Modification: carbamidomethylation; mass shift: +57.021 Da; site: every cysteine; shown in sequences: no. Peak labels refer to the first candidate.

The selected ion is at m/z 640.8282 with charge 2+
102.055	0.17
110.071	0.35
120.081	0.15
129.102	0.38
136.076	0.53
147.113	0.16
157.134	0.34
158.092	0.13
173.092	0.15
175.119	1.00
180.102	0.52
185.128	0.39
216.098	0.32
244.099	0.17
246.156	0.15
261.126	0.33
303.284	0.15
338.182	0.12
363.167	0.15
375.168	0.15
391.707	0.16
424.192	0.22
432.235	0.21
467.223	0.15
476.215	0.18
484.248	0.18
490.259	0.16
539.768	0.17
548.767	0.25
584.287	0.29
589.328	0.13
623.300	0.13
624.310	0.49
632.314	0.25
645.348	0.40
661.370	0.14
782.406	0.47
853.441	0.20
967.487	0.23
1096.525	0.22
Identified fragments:
m/z 175.12: y1 +R
m/z 246.16: y2 +A
m/z 432.24: y3 +W
m/z 645.35: y5 +NV
m/z 782.41: y6 +H
m/z 391.71: y6^2
m/z 853.44: y7 +A
m/z 967.49: y8 +N
m/z 484.25: y8^2
m/z 1096.53: y9 +E
m/z 548.77: y9^2
m/z 584.29: y10^2 +A
m/z 185.13: b2 +LA
m/z 158.09: y1-NH3
m/z 539.77: y9-H2O^2
m/z 157.13: a2
m/z 632.31: precursor-NH3^2
m/z 102.06: Imm-E
m/z 110.07: Imm-H
Sequence: LAENAHNVWAR
Posterior probability: 0.99
Chemical formula: C56H85N19O16
Calculated monoisotopic mass: 1279.6422 Da
Mass error: -0.3 ppm
Cleavages seen: 9 of 10
From protein: Ryanodine receptor 2 (RYR2, Q92736)
Location: 999-1009
Organism: Homo sapiens
Residues whose order the peaks leave open: N7-V8

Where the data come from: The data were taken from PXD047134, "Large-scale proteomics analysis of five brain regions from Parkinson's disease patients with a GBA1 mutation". The sample originates from Homo sapiens. Experimental condition: material: brain tissue; clinical group: idiopathic Parkinson's disease. The digest was prepared with trypsin. Instrument: Q Exactive HF; fragmentation: HCD.